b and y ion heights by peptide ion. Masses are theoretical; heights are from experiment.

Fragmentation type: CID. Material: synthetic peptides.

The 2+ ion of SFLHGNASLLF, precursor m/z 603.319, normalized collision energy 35
moz:235.108 relInt:1 id:b2 / moz:279.170 relInt:15 id:y2 / moz:348.192 relInt:1 id:b3 / moz:364.180 relInt:1 id:b7(2+) / moz:392.254 relInt:2 id:y3 /
moz:407.696 relInt:1 id:b8(2+) / moz:464.238 relInt:18 id:b9(2+) / moz:479.286 relInt:2 id:y4 / moz:485.251 relInt:3 id:b4 / moz:486.269 relInt:1 id:y9(2+) /
moz:520.780 relInt:100 id:b10(2+) / moz:542.272 relInt:1 id:b5 / moz:550.324 relInt:3 id:y5 / moz:656.315 relInt:2 id:b6 / moz:664.366 relInt:1 id:y6 /
moz:721.388 relInt:1 id:y7 / moz:727.352 relInt:6 id:b7 / moz:814.384 relInt:5 id:b8 / moz:858.447 relInt:1 id:y8 / moz:927.468 relInt:46 id:b9 /
moz:971.531 relInt:1 id:y9 / moz:1040.552 relInt:20 id:b10

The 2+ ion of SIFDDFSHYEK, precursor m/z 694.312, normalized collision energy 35
moz:201.123 relInt:1 id:b2 / moz:276.155 relInt:2 id:y2 / moz:332.158 relInt:1 id:y5(2+) / moz:348.192 relInt:1 id:b3 / moz:405.693 relInt:1 id:y6(2+) /
moz:439.219 relInt:8 id:y3 / moz:463.206 relInt:5 id:y7(2+) / moz:463.219 relInt:5 id:b4 / moz:475.206 relInt:1 id:b8(2+) / moz:520.720 relInt:2 id:y8(2+) /
moz:556.738 relInt:1 id:b9(2+) / moz:576.278 relInt:7 id:y4 / moz:578.246 relInt:3 id:b5 / moz:594.254 relInt:100 id:y9(2+) / moz:621.259 relInt:1 id:b10(2+) /
moz:650.796 relInt:4 id:y10(2+) / moz:663.310 relInt:12 id:y5 / moz:725.314 relInt:1 id:b6 / moz:810.378 relInt:12 id:y6 / moz:812.346 relInt:1 id:b7 /
moz:925.405 relInt:13 id:y7 / moz:949.405 relInt:4 id:b8 / moz:1040.432 relInt:17 id:y8 / moz:1112.468 relInt:4 id:b9 / moz:1187.500 relInt:31 id:y9 /
moz:1241.511 relInt:6 id:b10

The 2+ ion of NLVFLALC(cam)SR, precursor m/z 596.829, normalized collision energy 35
moz:175.119 relInt:2 id:y1 / moz:228.134 relInt:14 id:b2 / moz:262.151 relInt:7 id:y2 / moz:327.203 relInt:43 id:b3 / moz:360.197 relInt:1 id:y6(2+) /
moz:422.182 relInt:41 id:y3 / moz:474.271 relInt:12 id:b4 / moz:483.266 relInt:15 id:y8(2+) / moz:535.266 relInt:31 id:y4 / moz:539.807 relInt:2 id:y9(2+) /
moz:587.355 relInt:78 id:b5 / moz:606.303 relInt:34 id:y5 / moz:658.392 relInt:23 id:b6 / moz:719.387 relInt:21 id:y6 / moz:771.476 relInt:24 id:b7 /
moz:866.455 relInt:100 id:y7 / moz:931.507 relInt:10 id:b8 / moz:965.524 relInt:42 id:y8 / moz:1018.539 relInt:6 id:b9 / moz:1078.608 relInt:1 id:y9

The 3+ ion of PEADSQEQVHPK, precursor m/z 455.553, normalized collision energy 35
moz:147.113 relInt:4 id:y1 / moz:191.116 relInt:1 id:y3(2+) / moz:227.103 relInt:26 id:b2 / moz:244.166 relInt:85 id:y2 / moz:298.140 relInt:11 id:b3 /
moz:304.679 relInt:8 id:y5(2+) / moz:369.201 relInt:10 id:y6(2+) / moz:381.224 relInt:40 id:y3 / moz:413.167 relInt:51 id:b4 / moz:433.230 relInt:3 id:y7(2+) /
moz:476.746 relInt:27 id:y8(2+) / moz:480.293 relInt:66 id:y4 / moz:500.199 relInt:26 id:b5 / moz:534.259 relInt:8 id:y9(2+) / moz:561.247 relInt:100 id:b10(2+) /
moz:569.778 relInt:60 id:y10(2+) / moz:608.352 relInt:72 id:y5 / moz:609.773 relInt:30 id:b11(2+) / moz:628.257 relInt:40 id:b6 / moz:634.299 relInt:52 id:y11(2+) /
moz:737.394 relInt:52 id:y6 / moz:757.300 relInt:13 id:b7 / moz:865.453 relInt:1 id:y7 / moz:885.358 relInt:10 id:b8 / moz:952.485 relInt:1 id:y8 /
moz:984.427 relInt:15 id:b9 / moz:1067.512 relInt:1 id:y9 / moz:1121.486 relInt:1 id:b10

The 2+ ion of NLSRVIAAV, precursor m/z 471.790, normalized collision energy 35
moz:189.123 relInt:20 id:y2 / moz:228.134 relInt:17 id:b2 / moz:236.137 relInt:1 id:b4(2+) / moz:260.160 relInt:23 id:y3 / moz:315.166 relInt:1 id:b3 /
moz:342.214 relInt:1 id:b6(2+) / moz:358.227 relInt:1 id:y7(2+) / moz:373.245 relInt:5 id:y4 / moz:377.732 relInt:14 id:b7(2+) / moz:413.251 relInt:100 id:b8(2+) /
moz:414.769 relInt:3 id:y8(2+) / moz:472.313 relInt:1 id:y5 / moz:570.336 relInt:8 id:b5 / moz:628.414 relInt:4 id:y6 / moz:683.420 relInt:60 id:b6 /
moz:715.446 relInt:51 id:y7 / moz:754.457 relInt:45 id:b7 / moz:825.494 relInt:37 id:b8 / moz:828.530 relInt:1 id:y8

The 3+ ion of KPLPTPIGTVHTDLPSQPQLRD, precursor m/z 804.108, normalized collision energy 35
moz:226.155 relInt:1 id:b2 / moz:266.148 relInt:1 id:y4(2+) / moz:269.173 relInt:1 id:b5(2+) / moz:290.146 relInt:1 id:y2 / moz:339.239 relInt:6 id:b3 /
moz:374.242 relInt:1 id:b7(2+) / moz:403.230 relInt:2 id:y3 / moz:422.220 relInt:1 id:y7(2+) / moz:436.292 relInt:1 id:b4 / moz:453.276 relInt:2 id:b9(2+) /
moz:470.746 relInt:7 id:y8(2+) / moz:527.288 relInt:4 id:y9(2+) / moz:531.289 relInt:2 id:y4 / moz:537.340 relInt:2 id:b5 / moz:571.340 relInt:16 id:b11(2+) /
moz:621.864 relInt:12 id:b12(2+) / moz:628.341 relInt:35 id:y5 / moz:634.392 relInt:4 id:b6 / moz:635.325 relInt:4 id:y11(2+) / moz:679.377 relInt:61 id:b13(2+) /
moz:703.855 relInt:16 id:y12(2+) / moz:735.919 relInt:87 id:b14(2+) / moz:747.476 relInt:9 id:b7 / moz:753.389 relInt:5 id:y13(2+) / moz:756.400 relInt:7 id:y6 /
moz:784.446 relInt:6 id:b15(2+) / moz:827.962 relInt:3 id:b16(2+) / moz:832.424 relInt:2 id:y15(2+) / moz:843.432 relInt:6 id:y7 / moz:891.991 relInt:22 id:b17(2+) /
moz:905.545 relInt:4 id:b9 / moz:937.492 relInt:18 id:y17(2+) / moz:940.485 relInt:100 id:y8 / moz:940.517 relInt:100 id:b18(2+) / moz:1004.547 relInt:16 id:b19(2+) /
moz:1004.614 relInt:16 id:b10 / moz:1036.542 relInt:58 id:y19(2+) / moz:1053.569 relInt:27 id:y9 / moz:1061.089 relInt:3 id:b20(2+) / moz:1093.084 relInt:18 id:y20(2+) /
moz:1141.611 relInt:20 id:y21(2+) / moz:1141.673 relInt:20 id:b11 / moz:1168.596 relInt:12 id:y10 / moz:1242.720 relInt:1 id:b12 / moz:1269.643 relInt:13 id:y11 /
moz:1357.747 relInt:1 id:b13 / moz:1406.702 relInt:3 id:y12 / moz:1470.832 relInt:4 id:b14 / moz:1505.771 relInt:1 id:y13 / moz:1567.884 relInt:1 id:b15 /
moz:1663.840 relInt:1 id:y15 / moz:1873.977 relInt:1 id:y17

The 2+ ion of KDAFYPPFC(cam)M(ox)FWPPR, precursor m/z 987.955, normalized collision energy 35
moz:315.166 relInt:2 id:b3 / moz:369.224 relInt:6 id:y3 / moz:410.205 relInt:1 id:b7(2+) / moz:462.235 relInt:5 id:b4 / moz:505.223 relInt:3 id:y7(2+) /
moz:555.304 relInt:2 id:y4 / moz:563.755 relInt:2 id:b9(2+) / moz:625.298 relInt:32 id:b5 / moz:627.283 relInt:5 id:y9(2+) / moz:637.273 relInt:3 id:b10(2+) /
moz:675.810 relInt:13 id:y10(2+) / moz:702.372 relInt:7 id:y5 / moz:722.351 relInt:9 id:b6 / moz:757.341 relInt:6 id:y11(2+) / moz:819.404 relInt:4 id:b7 /
moz:849.408 relInt:7 id:y6 / moz:852.373 relInt:35 id:b13(2+) / moz:900.899 relInt:8 id:b14(2+) / moz:923.908 relInt:52 id:y14(2+) / moz:966.472 relInt:100 id:b8 /
moz:1009.438 relInt:1 id:y7 / moz:1126.503 relInt:10 id:b9 / moz:1156.507 relInt:7 id:y8 / moz:1253.559 relInt:11 id:y9 / moz:1273.538 relInt:11 id:b10 /
moz:1350.612 relInt:99 id:y10 / moz:1420.606 relInt:2 id:b11 / moz:1513.676 relInt:7 id:y11 / moz:1606.686 relInt:11 id:b12 / moz:1660.744 relInt:3 id:y12 /
moz:1703.739 relInt:1 id:b13 / moz:1731.781 relInt:4 id:y13 / moz:1800.791 relInt:2 id:b14 / moz:1846.808 relInt:1 id:y14

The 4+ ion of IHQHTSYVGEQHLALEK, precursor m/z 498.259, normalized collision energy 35
moz:147.113 relInt:5 id:y1 / moz:190.108 relInt:2 id:b3(2+) / moz:195.123 relInt:1 id:y3(2+) / moz:206.443 relInt:1 id:b5(3+) / moz:230.642 relInt:1 id:y4(2+) /
moz:251.150 relInt:49 id:b2 / moz:258.638 relInt:10 id:b4(2+) / moz:276.155 relInt:5 id:y2 / moz:280.164 relInt:1 id:y7(3+) / moz:287.184 relInt:8 id:y5(2+) /
moz:309.161 relInt:20 id:b5(2+) / moz:322.831 relInt:1 id:b8(3+) / moz:323.178 relInt:1 id:y8(3+) / moz:342.186 relInt:1 id:y9(3+) / moz:352.677 relInt:14 id:b6(2+) /
moz:355.713 relInt:17 id:y6(2+) / moz:375.208 relInt:6 id:y10(3+) / moz:379.209 relInt:5 id:b3 / moz:384.853 relInt:3 id:b10(3+) / moz:389.239 relInt:9 id:y3 /
moz:419.743 relInt:34 id:y7(2+) / moz:429.563 relInt:6 id:y11(3+) / moz:434.209 relInt:23 id:b7(2+) / moz:458.574 relInt:5 id:y12(3+) / moz:460.277 relInt:39 id:y4 /
moz:473.225 relInt:27 id:b12(3+) / moz:483.743 relInt:37 id:b8(2+) / moz:492.256 relInt:8 id:y13(3+) / moz:510.920 relInt:17 id:b13(3+) / moz:512.775 relInt:51 id:y9(2+) /
moz:516.268 relInt:18 id:b4 / moz:534.599 relInt:20 id:b14(3+) / moz:537.942 relInt:4 id:y14(3+) / moz:562.309 relInt:59 id:y10(2+) / moz:572.294 relInt:10 id:b15(3+) /
moz:573.361 relInt:39 id:y5 / moz:576.775 relInt:39 id:b10(2+) / moz:580.629 relInt:35 id:y15(3+) / moz:615.308 relInt:25 id:b16(3+) / moz:617.315 relInt:4 id:b5 /
moz:626.315 relInt:100 id:y16(3+) / moz:640.805 relInt:16 id:b11(2+) / moz:643.841 relInt:100 id:y11(2+) / moz:687.357 relInt:65 id:y12(2+) / moz:704.347 relInt:3 id:b6 /
moz:709.334 relInt:9 id:b12(2+) / moz:710.420 relInt:19 id:y6 / moz:737.880 relInt:10 id:y13(2+) / moz:765.876 relInt:2 id:b13(2+) / moz:801.395 relInt:16 id:b14(2+) /
moz:806.410 relInt:5 id:y14(2+) / moz:838.478 relInt:4 id:y7 / moz:857.937 relInt:14 id:b15(2+) / moz:867.411 relInt:5 id:b7 / moz:870.439 relInt:1 id:y15(2+) /
moz:966.479 relInt:2 id:b8 / moz:967.521 relInt:1 id:y8 / moz:1023.501 relInt:1 id:b9 / moz:1024.542 relInt:7 id:y9 / moz:1123.611 relInt:1 id:y10 /
moz:1152.543 relInt:1 id:b10 / moz:1280.602 relInt:1 id:b11 / moz:1286.674 relInt:1 id:y11 / moz:1373.706 relInt:1 id:y12

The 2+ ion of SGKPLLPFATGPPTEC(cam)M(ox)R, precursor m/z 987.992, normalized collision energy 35
moz:322.154 relInt:1 id:y2 / moz:370.208 relInt:1 id:b4 / moz:456.271 relInt:2 id:b9(2+) / moz:482.185 relInt:5 id:y3 / moz:483.293 relInt:10 id:b5 /
moz:532.729 relInt:1 id:y9(2+) / moz:535.306 relInt:1 id:b11(2+) / moz:568.247 relInt:6 id:y10(2+) / moz:596.377 relInt:71 id:b6 / moz:611.228 relInt:3 id:y4 /
moz:682.882 relInt:2 id:b14(2+) / moz:690.308 relInt:12 id:y12(2+) / moz:693.429 relInt:3 id:b7 / moz:712.275 relInt:4 id:y5 / moz:747.404 relInt:4 id:b15(2+) /
moz:803.392 relInt:1 id:y14(2+) / moz:809.328 relInt:4 id:y6 / moz:827.419 relInt:3 id:b16(2+) / moz:840.498 relInt:5 id:b8 / moz:851.918 relInt:14 id:y15(2+) /
moz:906.381 relInt:18 id:y7 / moz:911.535 relInt:12 id:b9 / moz:915.966 relInt:11 id:y16(2+) / moz:944.476 relInt:14 id:y17(2+) / moz:963.402 relInt:19 id:y8 /
moz:1012.583 relInt:11 id:b10 / moz:1064.450 relInt:15 id:y9 / moz:1069.604 relInt:10 id:b11 / moz:1135.487 relInt:7 id:y10 / moz:1166.657 relInt:2 id:b12 /
moz:1263.710 relInt:1 id:b13 / moz:1282.555 relInt:4 id:y11 / moz:1364.757 relInt:3 id:b14 / moz:1379.608 relInt:100 id:y12 / moz:1492.692 relInt:6 id:y13 /
moz:1493.800 relInt:15 id:b15 / moz:1605.776 relInt:1 id:y14 / moz:1653.830 relInt:2 id:b16 / moz:1702.829 relInt:10 id:y15 / moz:1800.866 relInt:1 id:b17 /
moz:1830.924 relInt:1 id:y16